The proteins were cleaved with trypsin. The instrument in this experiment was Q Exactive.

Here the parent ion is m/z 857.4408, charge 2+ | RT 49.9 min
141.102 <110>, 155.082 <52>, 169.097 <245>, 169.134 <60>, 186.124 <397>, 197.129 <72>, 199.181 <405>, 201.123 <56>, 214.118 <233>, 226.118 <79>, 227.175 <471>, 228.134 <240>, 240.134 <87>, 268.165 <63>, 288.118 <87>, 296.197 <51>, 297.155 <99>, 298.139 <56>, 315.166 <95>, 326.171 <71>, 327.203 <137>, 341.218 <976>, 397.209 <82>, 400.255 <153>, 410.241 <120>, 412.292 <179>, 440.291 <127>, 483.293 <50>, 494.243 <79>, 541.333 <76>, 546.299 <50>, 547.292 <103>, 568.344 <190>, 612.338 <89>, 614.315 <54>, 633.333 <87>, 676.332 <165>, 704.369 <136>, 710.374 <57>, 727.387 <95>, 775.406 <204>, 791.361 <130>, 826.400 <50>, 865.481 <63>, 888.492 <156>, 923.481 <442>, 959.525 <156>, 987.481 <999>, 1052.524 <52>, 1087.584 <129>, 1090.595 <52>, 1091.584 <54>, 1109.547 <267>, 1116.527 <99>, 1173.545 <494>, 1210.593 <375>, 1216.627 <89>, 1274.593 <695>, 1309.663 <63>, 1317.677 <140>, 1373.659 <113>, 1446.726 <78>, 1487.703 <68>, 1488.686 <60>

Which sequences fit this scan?
APVETEQALAASAASAAR [0.99]

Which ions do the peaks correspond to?
546.299 [y6], 633.333 [y7], 704.369 [y8], 775.406 [y9], 888.492 [y10], 959.525 [y11], 1087.584 [y12], 1216.627 [y13], 1317.677 [y14], 1446.726 [y15], 169.097 [b2], 268.165 [b3], 397.209 [b4], 826.400 [b8], 141.102 [a2]
Probable co-eluting peptide: ILNVTGEPVDEM[Oxidation]GPVK, 2+, precursor 857.44. Ions: 227.175 [b2], 341.218 [b3], 400.255 [y4], 541.333 [b5], 547.292 [y5], 676.332 [y6], 791.361 [y7], 987.481 [y9], 1116.527 [y10], 1173.545 [y11], 1274.593 [y12], 1373.659 [y13], 1487.703 [y14]